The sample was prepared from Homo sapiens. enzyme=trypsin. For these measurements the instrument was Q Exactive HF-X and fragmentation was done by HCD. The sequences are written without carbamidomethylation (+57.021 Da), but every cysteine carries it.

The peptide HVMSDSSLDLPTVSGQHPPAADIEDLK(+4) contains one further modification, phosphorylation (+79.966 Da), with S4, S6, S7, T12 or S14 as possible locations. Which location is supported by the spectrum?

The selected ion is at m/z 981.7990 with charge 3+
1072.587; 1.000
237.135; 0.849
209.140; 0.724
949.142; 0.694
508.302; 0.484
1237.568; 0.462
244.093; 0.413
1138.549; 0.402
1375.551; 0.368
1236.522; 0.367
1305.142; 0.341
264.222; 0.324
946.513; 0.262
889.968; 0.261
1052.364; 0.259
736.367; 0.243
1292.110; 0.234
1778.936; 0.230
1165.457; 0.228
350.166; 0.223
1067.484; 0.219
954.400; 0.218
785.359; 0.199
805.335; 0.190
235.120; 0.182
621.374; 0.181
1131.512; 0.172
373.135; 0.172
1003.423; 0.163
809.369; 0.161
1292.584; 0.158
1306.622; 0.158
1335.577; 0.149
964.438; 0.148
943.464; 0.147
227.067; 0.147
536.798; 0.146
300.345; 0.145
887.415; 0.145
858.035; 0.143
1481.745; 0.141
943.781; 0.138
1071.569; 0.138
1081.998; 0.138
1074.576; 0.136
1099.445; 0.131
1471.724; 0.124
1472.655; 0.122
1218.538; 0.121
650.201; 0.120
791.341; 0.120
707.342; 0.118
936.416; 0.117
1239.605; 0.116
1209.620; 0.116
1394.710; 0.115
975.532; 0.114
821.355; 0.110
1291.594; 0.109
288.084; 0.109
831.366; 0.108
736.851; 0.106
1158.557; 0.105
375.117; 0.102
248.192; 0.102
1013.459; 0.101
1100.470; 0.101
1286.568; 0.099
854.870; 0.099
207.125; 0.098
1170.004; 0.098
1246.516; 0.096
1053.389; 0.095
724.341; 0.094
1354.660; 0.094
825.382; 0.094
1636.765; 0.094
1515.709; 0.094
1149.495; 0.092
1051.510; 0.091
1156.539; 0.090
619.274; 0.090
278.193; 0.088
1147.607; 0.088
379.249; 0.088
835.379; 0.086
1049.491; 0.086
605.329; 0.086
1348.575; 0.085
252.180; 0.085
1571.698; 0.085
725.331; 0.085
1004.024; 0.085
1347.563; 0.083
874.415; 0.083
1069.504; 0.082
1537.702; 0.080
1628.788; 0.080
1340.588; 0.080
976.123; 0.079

When tested against b5 at 650.201 and y22²⁺ at 1147.607, the placement at S4 holds and the placement at S6 does not. For b5 at 650.201 and y22²⁺ at 1147.607, S4 gives a match and placement on S7 gives none. S4, not T12, is consistent with y17²⁺ at 889.968, y18²⁺ at 946.513 and b9 at 1052.364. HVMS(ph)DSSLDLPTVSGQHPPAADIEDLK(+4), modified at S4.

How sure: highly likely
Labelled peaks: 264.222 y2, 379.249 y3, 621.374 y5, 975.532 y9, 1072.587 y10, 536.798 y10²⁺, 1209.620 y11, 605.329 y11²⁺, 1394.710 y13, 1481.745 y14, 1778.936 y17, 889.968 y17²⁺, 946.513 y18²⁺, 1004.024 y19²⁺, 1147.607 y22²⁺, 237.135 b2, 650.201 b5, 1052.364 b9, 1165.457 b10, 936.416 b17²⁺, 1218.538 b23²⁺, 1340.588 b25²⁺, 1239.605 y24-H3PO4²⁺, 1305.142 y25-H3PO4²⁺, 1354.660 y26-H3PO4²⁺, 350.166 b3-H2O, 954.400 b9-H3PO4, 1067.484 b10-H3PO4, 1636.765 b16-H3PO4, 887.415 b17-H3PO4²⁺, 1291.594 b25-H3PO4²⁺, 209.140 a2, 949.142 prec-H3PO4³⁺, 976.123 prec-NH3³⁺, 207.125 int. HP-CO, 235.120 int. HP